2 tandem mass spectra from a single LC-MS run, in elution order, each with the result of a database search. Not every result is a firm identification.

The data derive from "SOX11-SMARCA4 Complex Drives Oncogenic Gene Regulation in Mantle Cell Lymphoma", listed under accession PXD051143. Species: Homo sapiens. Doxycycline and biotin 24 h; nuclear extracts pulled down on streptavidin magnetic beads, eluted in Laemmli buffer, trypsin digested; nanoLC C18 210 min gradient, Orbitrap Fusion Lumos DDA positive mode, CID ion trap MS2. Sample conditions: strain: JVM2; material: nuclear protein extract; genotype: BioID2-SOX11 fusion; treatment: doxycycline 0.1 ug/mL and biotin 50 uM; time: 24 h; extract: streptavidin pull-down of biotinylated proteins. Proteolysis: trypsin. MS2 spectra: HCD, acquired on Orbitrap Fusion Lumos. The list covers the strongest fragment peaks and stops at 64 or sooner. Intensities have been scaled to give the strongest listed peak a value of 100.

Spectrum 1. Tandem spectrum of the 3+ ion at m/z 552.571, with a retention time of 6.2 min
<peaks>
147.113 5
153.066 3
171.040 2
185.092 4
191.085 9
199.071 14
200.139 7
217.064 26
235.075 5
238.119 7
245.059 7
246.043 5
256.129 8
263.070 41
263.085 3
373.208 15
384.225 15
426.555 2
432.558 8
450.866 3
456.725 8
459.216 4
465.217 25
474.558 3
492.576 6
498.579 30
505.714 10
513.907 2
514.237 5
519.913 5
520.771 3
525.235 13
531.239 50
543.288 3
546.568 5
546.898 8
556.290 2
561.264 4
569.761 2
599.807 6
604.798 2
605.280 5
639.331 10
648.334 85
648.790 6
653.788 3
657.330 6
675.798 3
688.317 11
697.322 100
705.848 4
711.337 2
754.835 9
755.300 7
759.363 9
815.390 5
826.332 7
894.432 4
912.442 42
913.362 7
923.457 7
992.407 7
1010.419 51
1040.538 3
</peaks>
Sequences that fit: {"M[Oxidation]DPSAKPSASQS[Phospho]PEK": 0.85, "M[Oxidation]DPSAKPSAS[Phospho]QSPEK": 0.10}
Molecular formula: C64H107N18O29PS | Taxon: Homo sapiens
What each peak is (top candidate): y1 +K at 147.113, y3 +PE at 373.208, y6 +SQS[Phospho] at 755.300, y7 +A at 826.332, y8 +S at 913.362, y9 +P at 1010.419, y9++ at 505.714, y10++ +K at 569.761, y11++ +A at 605.280, y12++ +S at 648.790, y13++ +P at 697.322, y13+++ at 465.217, y14++ +D at 754.835, b2 +M[Oxidation]D at 263.070, y8-H3PO4 at 815.390, y9-H3PO4 at 912.442, y9-H2O at 992.407, y9-H3PO4++ at 456.725, y10-H3PO4 at 1040.538, y10-H3PO4++ at 520.771, y11-H3PO4++ at 556.290, y12-H3PO4++ at 599.807, y13-H3PO4++ at 648.334, y13-H2O++ at 688.317, y14-H3PO4++ at 705.848, b2-CH4SO at 199.071, b2-H2O at 245.059, a2 at 235.075, p-H3PO4+++ at 519.913, p-CH4SO+++ at 531.239, p-H2O+++ at 546.568, p-NH3+++ at 546.898, int(PS) at 185.092, int(AK) at 200.139, int(PSA-H2O) at 238.119, int(PSA) at 256.129, int(PSAK) at 384.225

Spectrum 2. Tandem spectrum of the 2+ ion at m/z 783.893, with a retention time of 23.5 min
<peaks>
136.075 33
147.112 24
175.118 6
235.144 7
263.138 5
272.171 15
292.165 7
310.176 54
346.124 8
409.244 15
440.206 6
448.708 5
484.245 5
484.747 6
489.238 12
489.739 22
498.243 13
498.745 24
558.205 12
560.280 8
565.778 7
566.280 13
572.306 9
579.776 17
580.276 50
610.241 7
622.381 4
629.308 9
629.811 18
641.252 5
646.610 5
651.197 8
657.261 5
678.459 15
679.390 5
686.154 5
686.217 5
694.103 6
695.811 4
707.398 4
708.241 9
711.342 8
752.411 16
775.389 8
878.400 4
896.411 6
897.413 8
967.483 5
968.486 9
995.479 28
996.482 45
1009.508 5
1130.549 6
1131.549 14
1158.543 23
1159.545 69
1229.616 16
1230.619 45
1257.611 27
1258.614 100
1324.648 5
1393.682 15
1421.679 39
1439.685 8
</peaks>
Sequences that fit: {"SRK[Carboxymethyl]ESYSVYVYK": 0.35, "none of these": 0.65}
What each peak is: y1 +K at 147.112, y2 +Y at 310.176, y3 +V at 409.244, y4 +Y at 572.306, b7 at 896.411, b7++ at 448.708, b8 +V at 995.479, b8++ at 498.243, b9 +Y at 1158.543, b9++ at 579.776, b10 +V at 1257.611, b10++ at 629.308, y2-H2O at 292.165, b7-H2O at 878.400, b8-H2O++ at 489.238, a8 at 967.483, a9 at 1130.549, a10 at 1229.616, imm. Y at 136.075